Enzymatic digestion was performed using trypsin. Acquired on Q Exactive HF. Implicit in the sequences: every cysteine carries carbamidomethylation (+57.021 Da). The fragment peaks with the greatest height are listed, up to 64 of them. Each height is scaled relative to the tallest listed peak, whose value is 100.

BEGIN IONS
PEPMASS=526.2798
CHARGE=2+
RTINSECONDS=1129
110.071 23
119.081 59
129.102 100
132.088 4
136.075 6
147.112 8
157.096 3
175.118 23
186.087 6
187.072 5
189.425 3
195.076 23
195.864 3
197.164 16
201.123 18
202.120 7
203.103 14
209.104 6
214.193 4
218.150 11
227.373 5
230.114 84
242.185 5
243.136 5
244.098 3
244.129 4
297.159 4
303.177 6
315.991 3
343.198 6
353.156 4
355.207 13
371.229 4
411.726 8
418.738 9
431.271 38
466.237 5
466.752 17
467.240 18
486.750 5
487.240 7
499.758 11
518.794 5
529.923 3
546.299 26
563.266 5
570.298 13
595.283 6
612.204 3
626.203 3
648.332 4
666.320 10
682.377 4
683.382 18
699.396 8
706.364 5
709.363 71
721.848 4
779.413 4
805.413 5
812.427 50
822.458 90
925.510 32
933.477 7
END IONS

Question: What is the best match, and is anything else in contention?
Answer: TQLYDKQR
Match confidence: very high
Alternatives: none

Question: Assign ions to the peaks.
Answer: immonium Y (136.075) | y1 (175.118) | a2 (202.120) | b2 (230.114) | internal DK (244.129) | y2 (303.177) | b3 (343.198) | y6²⁺ (411.726) | y3 (431.271) | y7-H2O²⁺ (466.752) | y7-NH3²⁺ (467.240) | y4 (546.299) | y5 (709.363) | y6-NH3 (805.413) | y7-NH3 (933.477)

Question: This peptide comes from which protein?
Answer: Transmembrane emp24 domain-containing protein 9 (TMED9, Q9BVK6), residues 66 to 73.